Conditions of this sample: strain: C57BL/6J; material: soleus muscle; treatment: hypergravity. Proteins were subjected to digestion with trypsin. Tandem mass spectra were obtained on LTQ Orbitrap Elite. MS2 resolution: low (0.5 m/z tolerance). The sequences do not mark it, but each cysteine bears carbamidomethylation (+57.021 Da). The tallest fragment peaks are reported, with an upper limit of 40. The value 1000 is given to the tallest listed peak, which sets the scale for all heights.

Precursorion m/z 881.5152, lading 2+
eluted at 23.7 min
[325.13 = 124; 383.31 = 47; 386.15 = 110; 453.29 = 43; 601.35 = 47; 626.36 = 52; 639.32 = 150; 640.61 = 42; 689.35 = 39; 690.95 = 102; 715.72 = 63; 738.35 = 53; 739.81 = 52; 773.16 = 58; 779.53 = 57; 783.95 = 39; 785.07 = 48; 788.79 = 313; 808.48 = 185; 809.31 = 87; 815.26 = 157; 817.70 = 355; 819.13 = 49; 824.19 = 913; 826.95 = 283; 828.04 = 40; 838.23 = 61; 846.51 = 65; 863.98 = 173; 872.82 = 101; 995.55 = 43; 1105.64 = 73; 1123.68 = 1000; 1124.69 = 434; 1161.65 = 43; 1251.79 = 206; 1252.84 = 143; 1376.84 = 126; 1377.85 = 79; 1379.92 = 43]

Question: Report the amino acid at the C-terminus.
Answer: That is lysine (K).

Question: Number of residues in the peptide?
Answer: 18 residues in total.

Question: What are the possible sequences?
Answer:
1. DAPVKKPAGPSISKPAAK	very strong

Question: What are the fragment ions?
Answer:
ion	m/z
y12	1123.68
y17 2+	824.19
y12 M+1	1124.69
y16 2+	788.79
y13	1251.79
b17 2+	808.48
y17-H2O 2+	815.26
b6	639.32
y13 M+1	1252.84
b14	1376.84
y4	386.15
precursor-H2O 2+	872.82
b14 M+1	1377.85
y12-H2O	1105.64
b9-H2O	846.51
b16 2+	773.16
a8	779.53
y13 2+	626.36
b4	383.31
y6	601.35
y14	1379.92
b12	1161.65

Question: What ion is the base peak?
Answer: m/z 1123.68 represents y12, namely the last 12 residues (PAGPSISKPAAK), charge 1+.

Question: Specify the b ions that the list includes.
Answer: b4, b6, b12, b14, b16 and b17.

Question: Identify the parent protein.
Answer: Myosin light chain 6B (Myl6b, Q8CI43), residues 6 to 23.